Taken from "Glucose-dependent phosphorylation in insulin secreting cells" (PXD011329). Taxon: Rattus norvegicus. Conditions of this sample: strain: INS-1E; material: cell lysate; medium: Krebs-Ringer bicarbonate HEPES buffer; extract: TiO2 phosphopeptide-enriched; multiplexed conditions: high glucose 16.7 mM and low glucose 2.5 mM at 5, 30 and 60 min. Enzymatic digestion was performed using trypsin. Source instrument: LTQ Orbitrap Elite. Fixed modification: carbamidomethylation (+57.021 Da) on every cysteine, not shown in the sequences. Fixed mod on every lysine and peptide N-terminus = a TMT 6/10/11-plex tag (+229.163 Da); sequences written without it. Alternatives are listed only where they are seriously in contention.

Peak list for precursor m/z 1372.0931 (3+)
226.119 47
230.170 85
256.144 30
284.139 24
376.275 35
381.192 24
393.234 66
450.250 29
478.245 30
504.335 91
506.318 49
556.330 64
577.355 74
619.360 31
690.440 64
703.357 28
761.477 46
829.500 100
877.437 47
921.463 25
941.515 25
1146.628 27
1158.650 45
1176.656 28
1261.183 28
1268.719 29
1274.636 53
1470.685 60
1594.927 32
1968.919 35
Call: YIAIASTTVETAEPEKEVEPALELLEPIDQK (confidence 0.90)
Modified residues: only the fixed ones; Chemical formula: C177[13C]12H308N37[15N]3O60; Calculated mass: 4113.2593 Da; Mass error: -0.4 ppm; Explained intensity: 54%; Bonds covered: 11 of 30; Source protein: Rab GDP dissociation inhibitor alpha (Gdi1, P50398); Order not shown by the fragments: S6-E17, V18-E19, P20-E26, P27-I28
Annotation: 376.275 (y1); 504.335 (y2); 619.360 (y3); 829.500 (y5); 1594.927 (y12); 393.234 (b1); 506.318 (b2); 577.355 (b3); 690.440 (b4); 761.477 (b5); 1146.628 (b17 2+); 941.515 (y6-NH3); 230.170 (cleaved tag)